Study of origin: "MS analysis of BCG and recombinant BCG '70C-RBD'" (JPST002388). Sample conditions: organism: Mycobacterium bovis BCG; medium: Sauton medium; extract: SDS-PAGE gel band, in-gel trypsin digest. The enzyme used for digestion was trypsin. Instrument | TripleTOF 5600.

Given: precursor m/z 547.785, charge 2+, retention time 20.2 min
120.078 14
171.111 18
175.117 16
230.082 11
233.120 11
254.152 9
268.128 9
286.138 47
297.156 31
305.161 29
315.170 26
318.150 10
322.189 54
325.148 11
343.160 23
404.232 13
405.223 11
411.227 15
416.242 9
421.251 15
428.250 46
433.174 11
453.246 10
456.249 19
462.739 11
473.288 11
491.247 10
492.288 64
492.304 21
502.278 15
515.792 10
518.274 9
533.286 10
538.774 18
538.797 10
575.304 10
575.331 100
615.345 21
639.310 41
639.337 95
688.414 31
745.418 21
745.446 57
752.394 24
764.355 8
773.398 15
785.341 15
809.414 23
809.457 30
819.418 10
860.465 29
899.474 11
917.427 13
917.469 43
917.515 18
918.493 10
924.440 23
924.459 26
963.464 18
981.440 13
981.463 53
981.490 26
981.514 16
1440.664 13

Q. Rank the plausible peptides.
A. LGDGIM(+15.99)AVFR (confidence 99%)

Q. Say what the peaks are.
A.
120.078,imm. F
171.111,b(2)
175.117,y(1)
268.128,b(3)-18
286.138,b(3)
305.161,y(2)-17
315.170,a(4)
318.150,internal GIM(+15.99)
322.189,y(2)
325.148,b(4)-18
343.160,b(4)
404.232,y(3)-17
405.223,y(7)^2+
421.251,y(3)
428.250,a(5)
433.174,internal DGIM(+15.99)
456.249,b(5)
462.739,y(8)^2+
491.247,y(9)^2+
492.288,y(4)
515.792,parent-64^2+
538.774,parent-18^2+
575.331,y(5)-64
639.337,y(5)
688.414,y(6)-64
752.394,y(6)
773.398,b(8)
809.414,y(7)
860.465,y(8)-64
924.459,y(8)
963.464,y(9)-18
981.490,y(9)

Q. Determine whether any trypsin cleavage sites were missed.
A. It has none.